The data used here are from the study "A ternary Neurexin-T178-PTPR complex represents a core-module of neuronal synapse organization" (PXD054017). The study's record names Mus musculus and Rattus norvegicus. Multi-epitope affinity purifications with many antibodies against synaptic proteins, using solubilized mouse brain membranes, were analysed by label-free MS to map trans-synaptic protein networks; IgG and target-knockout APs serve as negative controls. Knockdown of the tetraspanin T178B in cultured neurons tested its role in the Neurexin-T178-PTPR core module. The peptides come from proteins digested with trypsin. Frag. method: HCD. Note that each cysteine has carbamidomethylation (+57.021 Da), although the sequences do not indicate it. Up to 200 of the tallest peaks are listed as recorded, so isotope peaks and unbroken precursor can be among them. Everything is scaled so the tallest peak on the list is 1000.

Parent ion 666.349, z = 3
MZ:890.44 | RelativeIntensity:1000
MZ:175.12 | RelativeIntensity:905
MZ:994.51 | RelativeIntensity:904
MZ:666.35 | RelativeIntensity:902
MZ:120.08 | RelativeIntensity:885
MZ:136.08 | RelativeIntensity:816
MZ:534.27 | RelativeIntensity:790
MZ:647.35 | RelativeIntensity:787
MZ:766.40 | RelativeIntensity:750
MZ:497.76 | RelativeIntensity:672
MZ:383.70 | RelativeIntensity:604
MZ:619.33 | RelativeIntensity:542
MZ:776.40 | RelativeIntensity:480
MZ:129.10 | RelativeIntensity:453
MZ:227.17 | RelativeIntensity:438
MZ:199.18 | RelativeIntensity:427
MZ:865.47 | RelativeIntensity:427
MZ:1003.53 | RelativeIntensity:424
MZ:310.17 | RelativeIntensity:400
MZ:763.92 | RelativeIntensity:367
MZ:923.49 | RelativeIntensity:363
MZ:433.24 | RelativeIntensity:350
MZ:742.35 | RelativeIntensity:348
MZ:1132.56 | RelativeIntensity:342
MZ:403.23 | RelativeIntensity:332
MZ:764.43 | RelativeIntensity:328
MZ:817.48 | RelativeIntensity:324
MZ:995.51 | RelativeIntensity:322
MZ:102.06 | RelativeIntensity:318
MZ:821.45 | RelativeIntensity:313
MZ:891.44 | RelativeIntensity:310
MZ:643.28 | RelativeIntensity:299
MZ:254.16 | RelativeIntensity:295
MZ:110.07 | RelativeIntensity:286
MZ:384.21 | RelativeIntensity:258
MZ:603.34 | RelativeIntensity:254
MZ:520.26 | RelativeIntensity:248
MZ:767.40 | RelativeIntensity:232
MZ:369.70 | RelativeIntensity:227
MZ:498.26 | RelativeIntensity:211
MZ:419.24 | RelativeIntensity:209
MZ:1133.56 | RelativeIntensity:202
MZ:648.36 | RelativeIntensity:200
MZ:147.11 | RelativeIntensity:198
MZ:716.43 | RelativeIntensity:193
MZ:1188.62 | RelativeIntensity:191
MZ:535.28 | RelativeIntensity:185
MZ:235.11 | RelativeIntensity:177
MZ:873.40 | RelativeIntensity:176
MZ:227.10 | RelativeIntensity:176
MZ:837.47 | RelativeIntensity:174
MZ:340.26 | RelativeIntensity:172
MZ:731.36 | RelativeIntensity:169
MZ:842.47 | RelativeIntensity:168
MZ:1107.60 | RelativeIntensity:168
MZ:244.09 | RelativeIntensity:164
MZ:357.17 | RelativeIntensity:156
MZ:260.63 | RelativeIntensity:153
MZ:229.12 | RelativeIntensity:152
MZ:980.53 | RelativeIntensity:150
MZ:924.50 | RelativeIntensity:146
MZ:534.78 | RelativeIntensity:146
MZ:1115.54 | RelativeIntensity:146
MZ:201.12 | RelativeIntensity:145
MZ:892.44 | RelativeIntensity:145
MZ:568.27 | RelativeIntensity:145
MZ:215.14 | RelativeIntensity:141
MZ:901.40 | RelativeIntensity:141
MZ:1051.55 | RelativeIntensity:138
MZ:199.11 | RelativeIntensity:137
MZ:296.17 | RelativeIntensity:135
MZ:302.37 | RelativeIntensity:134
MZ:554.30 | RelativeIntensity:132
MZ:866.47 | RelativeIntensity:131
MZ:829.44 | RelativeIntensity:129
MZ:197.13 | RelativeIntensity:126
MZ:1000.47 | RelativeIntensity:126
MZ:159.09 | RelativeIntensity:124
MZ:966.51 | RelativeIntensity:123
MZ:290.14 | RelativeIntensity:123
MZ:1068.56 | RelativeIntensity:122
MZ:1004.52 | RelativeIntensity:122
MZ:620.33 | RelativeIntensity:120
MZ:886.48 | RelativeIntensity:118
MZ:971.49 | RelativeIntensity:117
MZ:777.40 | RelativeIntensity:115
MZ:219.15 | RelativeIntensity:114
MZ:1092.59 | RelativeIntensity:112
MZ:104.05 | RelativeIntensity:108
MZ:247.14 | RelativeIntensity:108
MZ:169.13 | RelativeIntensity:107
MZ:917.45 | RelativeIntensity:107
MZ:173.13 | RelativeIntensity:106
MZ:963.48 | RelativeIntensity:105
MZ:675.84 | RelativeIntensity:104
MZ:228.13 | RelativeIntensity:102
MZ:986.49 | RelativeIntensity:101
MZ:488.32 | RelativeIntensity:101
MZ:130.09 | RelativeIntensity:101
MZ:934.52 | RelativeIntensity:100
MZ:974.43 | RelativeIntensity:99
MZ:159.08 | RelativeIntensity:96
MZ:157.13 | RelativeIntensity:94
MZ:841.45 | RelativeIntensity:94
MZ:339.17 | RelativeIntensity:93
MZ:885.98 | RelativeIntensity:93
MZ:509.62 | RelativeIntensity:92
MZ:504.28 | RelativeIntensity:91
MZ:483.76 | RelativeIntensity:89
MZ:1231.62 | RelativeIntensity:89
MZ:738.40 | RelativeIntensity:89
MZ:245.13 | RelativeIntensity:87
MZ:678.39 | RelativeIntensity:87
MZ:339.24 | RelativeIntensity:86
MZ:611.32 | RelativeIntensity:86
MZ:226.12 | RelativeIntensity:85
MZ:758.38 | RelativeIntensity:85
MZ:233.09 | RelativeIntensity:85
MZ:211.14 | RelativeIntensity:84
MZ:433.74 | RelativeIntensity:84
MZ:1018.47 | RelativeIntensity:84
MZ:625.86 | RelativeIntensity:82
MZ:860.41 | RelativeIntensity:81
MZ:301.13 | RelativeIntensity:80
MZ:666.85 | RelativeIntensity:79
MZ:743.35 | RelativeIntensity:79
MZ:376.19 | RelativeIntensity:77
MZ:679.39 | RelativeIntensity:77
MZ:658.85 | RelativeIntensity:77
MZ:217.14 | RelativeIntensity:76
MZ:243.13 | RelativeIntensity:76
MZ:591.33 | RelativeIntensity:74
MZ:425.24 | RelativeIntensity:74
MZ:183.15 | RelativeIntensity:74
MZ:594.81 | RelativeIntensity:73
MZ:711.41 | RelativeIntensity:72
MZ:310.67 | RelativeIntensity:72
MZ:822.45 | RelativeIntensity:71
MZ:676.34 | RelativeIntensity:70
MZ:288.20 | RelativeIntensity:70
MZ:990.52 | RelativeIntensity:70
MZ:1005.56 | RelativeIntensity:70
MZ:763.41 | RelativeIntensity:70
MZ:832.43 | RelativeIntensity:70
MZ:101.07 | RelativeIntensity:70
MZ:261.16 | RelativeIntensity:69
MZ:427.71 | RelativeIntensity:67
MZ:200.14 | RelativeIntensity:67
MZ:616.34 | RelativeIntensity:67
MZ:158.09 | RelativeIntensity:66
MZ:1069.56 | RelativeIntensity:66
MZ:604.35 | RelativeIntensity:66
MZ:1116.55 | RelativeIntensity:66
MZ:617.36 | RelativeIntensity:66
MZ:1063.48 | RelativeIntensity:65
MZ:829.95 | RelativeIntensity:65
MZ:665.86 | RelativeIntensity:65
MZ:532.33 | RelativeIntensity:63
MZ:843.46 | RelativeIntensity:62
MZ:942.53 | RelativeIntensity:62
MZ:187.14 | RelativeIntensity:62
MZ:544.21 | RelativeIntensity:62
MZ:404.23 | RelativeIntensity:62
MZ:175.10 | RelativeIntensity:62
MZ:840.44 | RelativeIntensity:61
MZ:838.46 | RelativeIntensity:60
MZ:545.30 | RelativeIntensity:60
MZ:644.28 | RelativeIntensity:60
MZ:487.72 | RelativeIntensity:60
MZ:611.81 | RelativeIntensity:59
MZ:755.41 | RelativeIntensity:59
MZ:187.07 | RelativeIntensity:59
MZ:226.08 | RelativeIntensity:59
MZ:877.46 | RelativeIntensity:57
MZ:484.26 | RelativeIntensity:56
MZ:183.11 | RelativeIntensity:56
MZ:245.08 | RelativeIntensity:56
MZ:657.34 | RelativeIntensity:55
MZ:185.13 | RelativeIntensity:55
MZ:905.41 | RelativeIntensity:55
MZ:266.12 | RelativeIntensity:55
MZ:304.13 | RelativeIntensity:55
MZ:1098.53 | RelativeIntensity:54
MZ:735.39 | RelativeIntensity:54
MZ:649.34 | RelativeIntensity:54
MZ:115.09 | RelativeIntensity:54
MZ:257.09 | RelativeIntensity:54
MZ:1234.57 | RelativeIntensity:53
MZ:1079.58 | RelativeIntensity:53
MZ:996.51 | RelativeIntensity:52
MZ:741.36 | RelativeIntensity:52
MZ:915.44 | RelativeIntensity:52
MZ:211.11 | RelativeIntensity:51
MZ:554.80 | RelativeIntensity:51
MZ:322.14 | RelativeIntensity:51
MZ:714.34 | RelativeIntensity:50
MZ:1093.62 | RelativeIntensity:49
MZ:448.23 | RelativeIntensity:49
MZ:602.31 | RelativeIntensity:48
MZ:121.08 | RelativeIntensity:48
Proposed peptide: RPHEVFVELNELMLDR - almost certain, 99%
Modifications: none
Elemental formula: C88H141N25O26S
Theoretical neutral mass: 1996.0200 Da
Explained intensity: 57%
Bond coverage: 13 of 15
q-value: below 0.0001
Precursor neutral mass: 1996.025 Da
Annotated peaks:
y7+ 890.44
y1+ 175.12
b8+ 994.51
parent+++ 666.35
Imm-F 120.08
y4+ 534.27
y5+ 647.35
b6+ 766.40
b8++ 497.76
b6++ 383.70
b5+ 619.33
y6+ 776.40
b7+ 865.47
y8+ 1003.53
b5++ 310.17
b7++ 433.24
y9+ 1132.56
y3+ 403.23
b8+ iso1 995.51
Imm-E 102.06
y7+ iso1 891.44
b2+ 254.16
Imm-H 110.07
b6++ iso1 384.21
b4+ 520.26
b6+ iso1 767.40
b8++ iso1 498.26
y9+ iso1 1133.56
y5+ iso1 648.36
y4+ iso1 535.28
y7-NH3+ 873.40
a7+ 837.47
b9+ 1107.60
internal-NE 244.09
internal-ELN 357.17
b4++ 260.63
internal-EV 229.12
y9-NH3+ 1115.54
internal-EV-CO 201.12
y7+ iso2 892.44
internal-EL-CO 215.14
b9++ 554.30
b7+ iso1 866.47
a8+ 966.51
y2+ 290.14
y8+ iso1 1004.52
b5+ iso1 620.33
y6+ iso1 777.40
internal-VF-CO 219.15
Imm-M 104.05
internal-VF 247.14
b11++ 675.84
internal-LN 228.13
y8-NH3+ 986.49
internal-ELN-H2O 339.17
y10+ 1231.62
a6+ 738.40
internal-LM 245.13
b10++ 611.32
y6-H2O+ 758.38
b7++ iso1 433.74
internal-EVF 376.19
internal-LM-CO 217.14
internal-EL 243.13
a5+ 591.33
b5++ iso1 310.67
b11++ iso1 676.34
internal-LN-CO 200.14
y1-NH3+ 158.09
y9-NH3+ iso1 1116.55
y3+ iso1 404.23
a7+ iso1 838.46
b9-H2O++ 545.30
b10++ iso1 611.81
internal-NE-H2O 226.08
b8+ iso2 996.51
internal-EV-H2O 211.11
b9++ iso1 554.80
b5-NH3+ 602.31
Imm-F iso1 121.08